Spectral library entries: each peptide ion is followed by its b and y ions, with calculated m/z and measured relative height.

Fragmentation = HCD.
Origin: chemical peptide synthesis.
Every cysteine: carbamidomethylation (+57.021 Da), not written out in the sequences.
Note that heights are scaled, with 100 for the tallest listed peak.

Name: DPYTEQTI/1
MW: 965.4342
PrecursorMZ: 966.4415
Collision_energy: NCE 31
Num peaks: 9
132.102 16 y1
213.087 70 b2
233.150 12 y2
361.208 17 y3
376.150 100 b3
477.198 76 b4
606.241 46 b5
734.299 39 b6
835.347 19 b7

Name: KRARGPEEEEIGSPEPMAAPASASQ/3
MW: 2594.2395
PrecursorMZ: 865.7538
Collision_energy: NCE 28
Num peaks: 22
147.076 33 y1
234.108 47 y2
305.146 4 y3
392.178 6 y4
560.267 41 y6
591.797 5 b10(2+)
631.305 8 y7
648.339 6 b11(2+)
676.849 4 b12(2+)
720.365 9 b13(2+)
795.458 2 b7
833.413 50 b15(2+)
881.940 1 b16(2+)
930.435 4 y10
947.460 14 b17(2+)
982.978 32 b18(2+)
1018.497 100 b19(2+)
1067.023 1 b20(2+)
1102.542 18 b21(2+)
1146.058 10 b22(2+)
1181.576 24 b23(2+)
1225.092 11 b24(2+)

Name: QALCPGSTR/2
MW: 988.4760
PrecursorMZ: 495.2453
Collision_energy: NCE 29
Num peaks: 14
175.119 2 y1
200.103 10 b2
259.140 8 y5(2+)
276.167 1 y2
313.187 18 b3
339.155 12 y6(2+)
363.199 1 y3
395.697 1 y7(2+)
420.220 6 y4
473.218 1 b4
517.273 100 y5
677.304 30 y6
790.388 29 y7
861.425 6 y8

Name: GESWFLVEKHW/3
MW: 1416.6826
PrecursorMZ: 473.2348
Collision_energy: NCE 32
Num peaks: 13
187.071 70 b2
205.097 25 y1
342.156 100 y2
349.685 12 y5(2+)
406.227 14 y6(2+)
470.251 28 y3
479.761 51 y7(2+)
572.801 13 y8(2+)
599.294 54 y4
616.317 33 y9(2+)
698.362 91 y5
811.446 68 y6
958.515 79 y7

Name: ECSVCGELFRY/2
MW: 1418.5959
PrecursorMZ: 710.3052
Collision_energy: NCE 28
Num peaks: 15
182.081 5 y1
290.081 16 b2
338.182 10 y2
377.113 10 b3
472.718 6 y7(2+)
476.181 3 b4
485.251 13 y3
522.253 1 y8(2+)
598.335 15 y4
645.784 2 y10(2+)
727.377 6 y5
784.399 52 y6
944.429 100 y7
1043.498 19 y8
1130.530 46 y9

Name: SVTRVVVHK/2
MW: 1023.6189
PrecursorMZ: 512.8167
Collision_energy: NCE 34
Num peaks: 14
147.113 32 y1
187.108 5 b2
284.172 23 y2
321.700 2 b6(2+)
383.240 4 y3
439.764 10 b8(2+)
444.257 6 b4
482.309 1 y4
543.325 8 b5
581.377 2 y5
642.393 28 b6
741.462 100 b7
838.526 4 y7
878.521 31 b8

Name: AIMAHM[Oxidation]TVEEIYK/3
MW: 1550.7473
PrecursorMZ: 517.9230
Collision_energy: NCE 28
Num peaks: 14
147.113 6 y1
185.128 18 b2
310.176 9 y2
423.260 2 y3
552.303 4 y4
583.282 33 y9(2+)
618.800 18 y10(2+)
681.345 9 y5
684.320 100 y11(2+)
740.862 8 y12(2+)
772.348 2 b7
780.414 2 y6
881.461 6 y7
1028.497 8 y8

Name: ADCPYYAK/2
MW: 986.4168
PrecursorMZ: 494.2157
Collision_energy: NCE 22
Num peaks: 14
147.113 6 y1
187.071 29 b2
218.150 8 y2
347.102 40 b3
381.213 7 y3
401.184 97 y6(2+)
458.697 14 y7(2+)
544.277 6 y4
607.218 2 b5
641.329 100 y5
770.281 3 b6
801.360 48 y6
841.319 2 b7
916.387 8 y7

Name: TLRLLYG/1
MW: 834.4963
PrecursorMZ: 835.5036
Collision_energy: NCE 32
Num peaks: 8
215.139 35 b2
239.103 16 y2
371.240 100 b3
484.324 24 b4
597.408 24 b5
621.372 21 y5
734.456 15 y6
760.472 38 b6

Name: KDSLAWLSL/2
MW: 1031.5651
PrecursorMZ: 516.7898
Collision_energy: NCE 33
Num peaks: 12
132.102 51 y1
219.134 100 y2
244.129 11 b2
331.161 4 b3
332.218 4 y3
351.184 6 b6(2+)
444.245 7 b4
451.243 3 b8(2+)
515.282 27 b5
701.362 65 b6
814.446 36 b7
901.478 9 b8

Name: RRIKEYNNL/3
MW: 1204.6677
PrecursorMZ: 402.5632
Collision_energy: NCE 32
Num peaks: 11
132.102 19 y1
157.108 2 b2(2+)
246.145 2 y2
277.698 7 b4(2+)
313.210 3 b2
342.219 16 b5(2+)
423.751 25 b6(2+)
426.294 4 b3
480.772 100 b7(2+)
537.794 73 b8(2+)
683.431 1 b5

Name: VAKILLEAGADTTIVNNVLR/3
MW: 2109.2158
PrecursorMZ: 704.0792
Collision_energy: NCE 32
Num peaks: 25
171.113 3 b2
175.119 12 y1
288.203 7 y2
299.208 6 b3
357.716 1 y6(2+)
387.271 4 y3
412.292 13 b4
448.284 3 b9(2+)
501.314 11 y4
525.376 13 b5
591.840 5 b12(2+)
615.357 53 y5
638.460 10 b6
714.426 100 y6
767.503 10 b7
827.510 44 y7
838.540 6 b8
895.561 6 b9
928.557 28 y8
966.598 4 b10
1029.605 12 y9
1081.625 6 b11
1144.632 9 y10
1272.691 1 y12
1283.721 3 b13

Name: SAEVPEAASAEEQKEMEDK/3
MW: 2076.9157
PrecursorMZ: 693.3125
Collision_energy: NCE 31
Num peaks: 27
147.113 8 y1
159.076 40 b2
262.140 9 y2
288.119 62 b3
387.187 7 b4
391.182 4 y3
522.223 4 y4
618.774 2 y10(2+)
651.265 6 y5
662.290 3 y11(2+)
684.320 4 b7
697.809 5 y12(2+)
733.327 15 y13(2+)
779.360 5 y6
797.849 5 y14(2+)
846.375 100 y15(2+)
895.909 7 y16(2+)
907.419 2 y7
913.426 2 b10
960.431 4 y17(2+)
995.949 2 y18(2+)
1036.462 5 y8
1165.504 7 y9
1236.541 6 y10
1323.573 9 y11
1394.610 5 y12
1465.647 5 y13

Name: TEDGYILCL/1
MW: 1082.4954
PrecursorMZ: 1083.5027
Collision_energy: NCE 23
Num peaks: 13
231.098 2 b2
292.133 20 y2
346.124 2 b3
403.146 3 b4
405.217 22 y3
518.301 27 y4
566.209 36 b5
679.293 100 b6
681.364 6 y5
738.385 6 y6
792.377 76 b7
853.412 11 y7
952.408 50 b8